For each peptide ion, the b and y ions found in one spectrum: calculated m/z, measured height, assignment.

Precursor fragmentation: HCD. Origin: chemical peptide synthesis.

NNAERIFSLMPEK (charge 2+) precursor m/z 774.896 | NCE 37
147.113 36 y1
229.093 7 b2
276.155 22 y2
373.208 100 y3
466.733 2 b8^2+
504.249 10 y4
585.274 13 b5
704.365 3 y6
932.458 29 b8
1045.542 48 b9
1176.583 50 b10

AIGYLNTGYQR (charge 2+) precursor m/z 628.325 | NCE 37
175.119 20 y1
185.128 42 b2
242.150 32 b3
303.178 9 y2
405.213 6 b4
466.241 6 y3
523.262 24 y4
624.310 28 y5
738.353 74 y6
851.437 65 y7
1014.500 14 y8
1071.522 100 y9

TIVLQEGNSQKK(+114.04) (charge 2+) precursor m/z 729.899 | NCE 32
215.139 100 b2
314.207 61 b3
389.251 35 y2
427.292 8 b4
573.299 11 y9^2+
604.341 11 y4
622.833 8 y10^2+
718.384 10 y5
775.406 55 y6
904.448 59 y7
1032.507 33 y8
1145.591 49 y9
1244.659 28 y10

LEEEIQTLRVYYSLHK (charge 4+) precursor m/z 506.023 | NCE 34
147.113 29 y1
243.134 61 b2
284.172 40 y2
372.177 22 b3
397.256 10 y3
455.245 8 y7^2+
484.288 21 y4
501.219 32 b4
533.296 18 y8^2+
589.838 25 y9^2+
614.303 6 b5
640.362 100 y10^2+
647.351 19 y5
687.867 4 b11^2+
704.391 78 y11^2+
760.933 24 y12^2+
810.414 9 y6
825.454 16 y13^2+
889.975 3 y14^2+
909.483 4 y7
1279.716 3 y10